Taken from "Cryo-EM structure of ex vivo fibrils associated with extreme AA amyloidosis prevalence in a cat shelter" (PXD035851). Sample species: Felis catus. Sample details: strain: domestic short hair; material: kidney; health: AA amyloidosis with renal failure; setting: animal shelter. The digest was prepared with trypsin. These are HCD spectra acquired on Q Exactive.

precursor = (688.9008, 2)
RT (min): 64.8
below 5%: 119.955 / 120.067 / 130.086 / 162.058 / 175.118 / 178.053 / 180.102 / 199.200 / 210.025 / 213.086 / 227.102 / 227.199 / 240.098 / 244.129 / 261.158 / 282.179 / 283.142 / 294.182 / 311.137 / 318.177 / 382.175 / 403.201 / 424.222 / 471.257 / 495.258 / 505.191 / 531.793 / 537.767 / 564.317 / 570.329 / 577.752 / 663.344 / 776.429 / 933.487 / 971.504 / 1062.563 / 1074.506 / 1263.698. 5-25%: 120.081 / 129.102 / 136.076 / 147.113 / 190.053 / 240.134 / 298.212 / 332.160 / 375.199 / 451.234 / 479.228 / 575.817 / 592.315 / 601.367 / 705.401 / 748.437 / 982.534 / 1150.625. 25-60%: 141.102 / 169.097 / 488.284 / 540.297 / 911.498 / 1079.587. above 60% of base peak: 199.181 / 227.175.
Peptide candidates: {"ILAPAYFILGGNK": 0.99}
Calculated monoisotopic mass: 1375.7864 Da
Precursor mass error: +0.5 ppm
Backbone bonds with an ion: 12 of 12
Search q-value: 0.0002
Protein match: Acid ceramidase (ASAH1, A0ABI7WUS1)
Neutral mass: 1375.787 Da
Order not shown by the fragments: none
Fragment matches:
ion	m/z
immonium F	120.08
y1-H2O	129.10
y1-NH3	130.09
immonium Y	136.08
int AP-CO	141.10
y1	147.11
int AP	169.10
a2	199.18
b2	227.18
int APA	240.13
y2-NH3	244.13
y2	261.16
int LAP	282.18
int YF-CO	283.14
b3	298.21
int YF	311.14
y3	318.18
int PAY	332.16
y4	375.20
int AYF	382.18
int APAY	403.20
int YFI	424.22
y5-NH3	471.26
int PAYF	479.23
y5	488.28
int AYFI	495.26
y10++	540.30
y11++	575.82
int PAYFI	592.32
y6	601.37
int PAYFIL	705.40
y7	748.44
b7	776.43
y8	911.50
y9	982.53
y10-NH3	1062.56
y10	1079.59
y11	1150.63
y12	1263.70